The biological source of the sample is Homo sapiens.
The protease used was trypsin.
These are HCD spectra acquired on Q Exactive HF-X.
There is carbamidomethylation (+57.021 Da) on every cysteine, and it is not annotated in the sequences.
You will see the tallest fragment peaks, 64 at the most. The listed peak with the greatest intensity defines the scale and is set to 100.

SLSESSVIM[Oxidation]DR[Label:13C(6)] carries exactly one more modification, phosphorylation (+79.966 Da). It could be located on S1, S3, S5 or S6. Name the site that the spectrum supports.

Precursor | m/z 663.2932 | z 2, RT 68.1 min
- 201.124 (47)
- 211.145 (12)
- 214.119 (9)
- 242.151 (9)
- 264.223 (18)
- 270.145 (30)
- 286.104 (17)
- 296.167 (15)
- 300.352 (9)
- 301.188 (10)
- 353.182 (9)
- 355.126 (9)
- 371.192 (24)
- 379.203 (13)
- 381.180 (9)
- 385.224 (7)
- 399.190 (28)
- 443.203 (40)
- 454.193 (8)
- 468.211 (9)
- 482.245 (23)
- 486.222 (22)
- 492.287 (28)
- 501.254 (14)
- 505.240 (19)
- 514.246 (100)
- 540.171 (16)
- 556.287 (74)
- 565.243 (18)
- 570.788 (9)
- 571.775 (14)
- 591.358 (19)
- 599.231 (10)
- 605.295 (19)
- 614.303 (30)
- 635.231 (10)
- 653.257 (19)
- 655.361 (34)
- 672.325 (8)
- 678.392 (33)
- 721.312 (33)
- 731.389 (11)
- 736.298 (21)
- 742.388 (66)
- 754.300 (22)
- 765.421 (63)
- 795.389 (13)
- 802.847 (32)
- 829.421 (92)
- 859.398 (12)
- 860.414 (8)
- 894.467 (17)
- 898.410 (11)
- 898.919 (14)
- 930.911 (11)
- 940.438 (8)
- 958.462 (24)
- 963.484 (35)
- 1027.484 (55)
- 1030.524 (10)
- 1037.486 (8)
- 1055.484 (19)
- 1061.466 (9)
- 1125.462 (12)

Localization to S3 is in line with b2 at 201.124 and y9 at 1125.462; localization to S1 is not. On the basis of y7 at 829.421 and y8 at 958.462, the site that fits is S3, not S5. The ion evidence from y6 at 742.388, y7 at 829.421 and y8 at 958.462 matches a modified S3 and not a modification on S6. Answer: S3 (SLS[Phospho]ESSVIM[Oxidation]DR[Label:13C(6)]).

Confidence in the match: 0.99
Assigned peaks:
514.246	y9-98^2
829.421	y7
556.287	y4
742.388	y6
765.421	y7-64
1027.484	y9-98
201.124	b2
443.203	y3
655.361	y5
678.392	y6-64
270.145	b3-98
614.303	p-98^2
399.190	b4-98
492.287	y4-64
958.462	y8
486.222	b5-98
591.358	y5-64
894.467	y8-64
296.167	y2
379.203	y3-64
1125.462	y9
570.788	y10-98^2
1061.466	y9-64
672.325	b7-98